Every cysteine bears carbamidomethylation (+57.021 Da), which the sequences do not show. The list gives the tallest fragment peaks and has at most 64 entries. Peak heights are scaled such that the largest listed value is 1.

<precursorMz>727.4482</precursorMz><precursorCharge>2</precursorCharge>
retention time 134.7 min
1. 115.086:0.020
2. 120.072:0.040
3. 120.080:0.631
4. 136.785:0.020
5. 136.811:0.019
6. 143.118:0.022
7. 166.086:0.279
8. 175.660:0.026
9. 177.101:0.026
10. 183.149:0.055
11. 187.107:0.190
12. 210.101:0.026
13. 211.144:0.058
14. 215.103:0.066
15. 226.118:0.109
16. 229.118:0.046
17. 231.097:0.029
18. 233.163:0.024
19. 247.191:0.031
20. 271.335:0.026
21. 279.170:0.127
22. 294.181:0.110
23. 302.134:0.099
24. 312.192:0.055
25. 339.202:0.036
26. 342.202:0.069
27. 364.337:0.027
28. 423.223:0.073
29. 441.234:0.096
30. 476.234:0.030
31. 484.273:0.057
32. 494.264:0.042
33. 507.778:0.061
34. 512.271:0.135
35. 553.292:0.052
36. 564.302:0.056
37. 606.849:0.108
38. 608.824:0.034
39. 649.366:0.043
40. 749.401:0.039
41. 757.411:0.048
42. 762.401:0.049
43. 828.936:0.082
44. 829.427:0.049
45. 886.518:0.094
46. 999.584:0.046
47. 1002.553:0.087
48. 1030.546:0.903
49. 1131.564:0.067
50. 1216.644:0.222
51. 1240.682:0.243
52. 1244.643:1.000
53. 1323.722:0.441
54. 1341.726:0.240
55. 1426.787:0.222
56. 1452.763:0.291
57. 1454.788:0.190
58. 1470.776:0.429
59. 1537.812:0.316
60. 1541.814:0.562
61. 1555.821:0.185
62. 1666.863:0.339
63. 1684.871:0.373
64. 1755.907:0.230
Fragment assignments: 886.518 y8; 229.118 b2 +ID; 342.202 b3 +L
Putative peptide: IDLLIEVAELVVK
Reliability: highly likely
Competing matches: none
PTMs: none
Chemical formula: C68H120N14O20
Share of listed intensity explained: 2%
Backbone bonds with an ion: 3 of 12
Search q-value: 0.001
Residues the ladder does not order: I1-D2, E6-K13

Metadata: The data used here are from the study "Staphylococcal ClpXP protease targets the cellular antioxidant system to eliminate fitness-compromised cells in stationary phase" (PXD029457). Sample source (organism): Staphylococcus aureus. Cleavage enzyme: trypsin. Spectra from Orbitrap Fusion Lumos.